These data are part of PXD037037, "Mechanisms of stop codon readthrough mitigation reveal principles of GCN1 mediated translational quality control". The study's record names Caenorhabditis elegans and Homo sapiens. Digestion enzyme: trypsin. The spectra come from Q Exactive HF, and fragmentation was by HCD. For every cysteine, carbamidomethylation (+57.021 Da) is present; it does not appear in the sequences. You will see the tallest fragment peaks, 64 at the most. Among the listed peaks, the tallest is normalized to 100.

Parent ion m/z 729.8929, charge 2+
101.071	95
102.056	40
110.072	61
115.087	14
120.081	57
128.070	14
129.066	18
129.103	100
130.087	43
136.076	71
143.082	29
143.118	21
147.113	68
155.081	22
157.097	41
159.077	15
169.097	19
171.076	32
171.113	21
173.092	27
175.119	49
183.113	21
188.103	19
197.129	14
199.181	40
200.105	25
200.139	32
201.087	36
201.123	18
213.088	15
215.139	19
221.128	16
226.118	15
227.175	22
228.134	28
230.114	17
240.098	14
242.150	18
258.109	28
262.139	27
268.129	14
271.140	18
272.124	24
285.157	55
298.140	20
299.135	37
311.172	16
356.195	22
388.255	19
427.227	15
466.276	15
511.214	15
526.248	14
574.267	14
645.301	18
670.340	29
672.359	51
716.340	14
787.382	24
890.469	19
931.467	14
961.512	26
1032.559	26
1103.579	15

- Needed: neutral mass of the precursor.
  Subtract 1.00728 from the m/z and multiply the result by 2: 1457.771 Da.

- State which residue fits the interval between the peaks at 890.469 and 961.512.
  The gap equals 71.043 and corresponds to alanine (A), which has a residue mass of 71.037.

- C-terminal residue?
  It is lysine (K).

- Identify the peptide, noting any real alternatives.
  GVQAAAASCLAAAAVK
Probability correct: 99%
Could also be: none close

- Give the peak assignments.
  immonium Q = 101.071, a2 = 129.103, y1-NH3 = 130.087, y1 = 147.113, b2 = 157.097, internal-AAS = 230.114, internal-AAV = 242.150, b3-NH3 = 268.129, internal-QAA = 271.140, b3 = 285.157, b4 = 356.195, y4 = 388.255, b5 = 427.227, y9 = 890.469, y10 = 961.512, y11 = 1032.559, y12 = 1103.579

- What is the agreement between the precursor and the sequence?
  Since the calculated m/z is 729.8903, the error works out to +3.6 ppm.